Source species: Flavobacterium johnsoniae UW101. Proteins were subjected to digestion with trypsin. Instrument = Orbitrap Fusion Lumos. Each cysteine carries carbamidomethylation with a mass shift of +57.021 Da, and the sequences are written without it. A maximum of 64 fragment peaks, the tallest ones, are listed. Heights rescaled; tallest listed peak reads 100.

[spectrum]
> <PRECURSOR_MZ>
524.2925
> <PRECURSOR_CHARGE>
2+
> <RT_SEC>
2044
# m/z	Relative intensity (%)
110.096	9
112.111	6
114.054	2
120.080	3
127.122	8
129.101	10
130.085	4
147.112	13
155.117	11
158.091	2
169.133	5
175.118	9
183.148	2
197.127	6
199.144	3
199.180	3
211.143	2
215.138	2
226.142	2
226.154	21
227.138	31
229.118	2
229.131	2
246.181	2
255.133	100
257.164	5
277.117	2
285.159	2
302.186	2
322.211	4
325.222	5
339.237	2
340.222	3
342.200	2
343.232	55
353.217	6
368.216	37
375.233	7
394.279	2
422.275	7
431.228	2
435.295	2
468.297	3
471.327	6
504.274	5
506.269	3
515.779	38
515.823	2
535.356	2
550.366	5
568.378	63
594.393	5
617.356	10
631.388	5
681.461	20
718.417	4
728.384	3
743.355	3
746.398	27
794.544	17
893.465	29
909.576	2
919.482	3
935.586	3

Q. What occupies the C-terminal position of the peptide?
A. Arginine [R].

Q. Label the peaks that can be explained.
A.
ion	m/z
y1+ +R	175.118
y3+ +SL	375.233
y4+ +E	504.274
y5+ +L	617.356
y6+ +E	746.398
y7+ +F	893.465
b1+ +(+26)-K	155.117
b2+ +F	302.186
b3+ +E	431.228
y1-NH3+	158.091
y6-H2O+	728.384
b2-NH3+	285.159
b6-NH3+	743.355
a1+	127.122
p-NH3++	515.779
immonium F	120.080

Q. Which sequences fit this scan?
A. (+26)-KFELESLR, fairly high

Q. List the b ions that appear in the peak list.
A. b1, b2 and b3.

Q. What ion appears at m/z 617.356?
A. At m/z 617.356 the ion is y5+, which denotes the last 5 residues (LESLR), charge 1+.